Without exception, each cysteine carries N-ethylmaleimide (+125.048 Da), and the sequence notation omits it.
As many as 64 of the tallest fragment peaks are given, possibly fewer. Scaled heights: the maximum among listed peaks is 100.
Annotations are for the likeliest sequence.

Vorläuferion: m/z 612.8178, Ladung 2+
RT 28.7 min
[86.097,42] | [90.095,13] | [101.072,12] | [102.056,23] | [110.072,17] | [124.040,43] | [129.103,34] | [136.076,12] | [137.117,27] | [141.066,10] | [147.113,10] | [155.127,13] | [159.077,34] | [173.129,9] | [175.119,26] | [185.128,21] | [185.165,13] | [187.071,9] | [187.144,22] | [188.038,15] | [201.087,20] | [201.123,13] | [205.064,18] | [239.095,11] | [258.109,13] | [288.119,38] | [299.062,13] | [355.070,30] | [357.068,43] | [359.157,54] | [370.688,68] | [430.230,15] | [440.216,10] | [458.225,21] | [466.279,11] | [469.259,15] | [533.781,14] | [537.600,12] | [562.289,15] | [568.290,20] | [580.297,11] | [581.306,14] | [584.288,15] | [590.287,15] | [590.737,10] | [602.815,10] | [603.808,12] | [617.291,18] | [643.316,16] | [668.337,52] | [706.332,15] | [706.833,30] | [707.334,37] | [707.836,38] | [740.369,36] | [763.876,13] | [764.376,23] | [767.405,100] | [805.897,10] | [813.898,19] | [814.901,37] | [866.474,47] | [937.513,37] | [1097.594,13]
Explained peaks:
* 175.119 = y1 +R
* 466.279 = y3 +YK
* 581.306 = y4 +D
* 668.337 = y5 +S
* 767.405 = y6 +V
* 866.474 = y7 +V
* 937.513 = y8 +A
* 469.259 = y8(2+)
* 533.781 = y9(2+) +E
* 562.289 = y10(2+) +G
* 159.077 = b2 +TG
* 288.119 = b3 +E
* 359.157 = b4 +A
* 458.225 = b5 +V
* 141.066 = b2-H2O
* 440.216 = b5-H2O
* 430.230 = a5
* 603.808 = p-H2O(2+)
* 258.109 = int GEA
* 102.056 = imm E
* 136.076 = imm Y
Candidate: TGEAVVSDYKR
Match confidence: high, 99%
Also possible: none
Modified residues: none
Chemical formula: C52H85N15O19
Calculated monoisotopic mass: 1223.6146 Da
Intensity explained: 39%
Bond coverage: 9 of 10
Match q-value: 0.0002
Organism: Drosophila melanogaster
Residues the ladder does not order: Y9-K10

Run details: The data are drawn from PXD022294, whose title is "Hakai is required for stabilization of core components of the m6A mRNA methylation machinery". The sample was sourced from Drosophila melanogaster. Conditions of this sample: strain: S2R+; material: cells; silac mix: Hakai knockdown (heavy) vs lacZ control knockdown (light), forward. The sample was digested using trypsin. Acquisition: HCD on Q Exactive Plus.